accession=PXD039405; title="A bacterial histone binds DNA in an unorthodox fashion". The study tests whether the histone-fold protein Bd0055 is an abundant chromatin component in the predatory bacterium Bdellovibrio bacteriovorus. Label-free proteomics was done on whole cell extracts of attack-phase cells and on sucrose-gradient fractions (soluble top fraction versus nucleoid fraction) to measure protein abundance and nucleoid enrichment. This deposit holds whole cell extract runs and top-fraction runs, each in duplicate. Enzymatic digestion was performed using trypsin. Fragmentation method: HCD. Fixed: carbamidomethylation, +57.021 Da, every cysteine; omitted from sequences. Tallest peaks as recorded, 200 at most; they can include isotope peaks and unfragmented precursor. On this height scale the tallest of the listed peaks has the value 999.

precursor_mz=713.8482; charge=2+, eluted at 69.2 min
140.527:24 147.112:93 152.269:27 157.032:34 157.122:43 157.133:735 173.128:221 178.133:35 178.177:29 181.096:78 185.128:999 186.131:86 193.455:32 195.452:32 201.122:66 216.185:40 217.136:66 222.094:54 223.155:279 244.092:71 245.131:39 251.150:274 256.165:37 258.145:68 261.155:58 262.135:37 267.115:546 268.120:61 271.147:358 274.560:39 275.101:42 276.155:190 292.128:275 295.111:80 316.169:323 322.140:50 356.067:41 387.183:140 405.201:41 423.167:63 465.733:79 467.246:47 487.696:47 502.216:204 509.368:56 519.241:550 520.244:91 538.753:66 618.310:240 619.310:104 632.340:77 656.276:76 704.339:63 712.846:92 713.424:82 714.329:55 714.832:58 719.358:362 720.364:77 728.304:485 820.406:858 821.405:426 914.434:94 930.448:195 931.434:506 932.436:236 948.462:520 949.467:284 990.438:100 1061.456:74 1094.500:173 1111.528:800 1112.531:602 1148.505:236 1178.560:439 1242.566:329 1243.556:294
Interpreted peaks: 147.112 y1 | 276.155 y2 | 405.201 y3 | 519.241 y4 | 618.310 y5 | 719.358 y6 | 820.406 y7 | 948.462 y8 | 1111.528 y9 | 1242.566 y10 | 185.128 b2 | 316.169 b3 | 258.145 y2-H2O | 502.216 y4-NH3 | 930.448 y8-H2O | 931.434 y8-NH3 | 465.733 y8-H2O^2 | 1094.500 y9-NH3 | 157.133 a2 | 173.128 internal TV-CO | 201.122 internal TV | 217.136 internal LM-CO | 244.092 internal NE | 245.131 internal LM | 267.115 internal MY-CO | 292.128 internal YQ | 295.111 internal MY | 423.167 internal MYQ | 186.131 b2 M+1 | 268.120 internal MY-CO M+1 | 520.244 y4 M+1 | 619.310 y5 M+1 | 720.364 y6 M+1 | 821.405 y7 M+1 | 932.436 y8-NH3 M+1 | 949.467 y8 M+1 | 1112.531 y9 M+1
Suggested sequence: ALMYQTTVNEEK
Reliability: 99%
Calculated mass: 1425.6810 Da; Error: +0.6 ppm; Explained intensity: 72%; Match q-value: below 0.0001; Taxon: Bdellovibrio bacteriovorus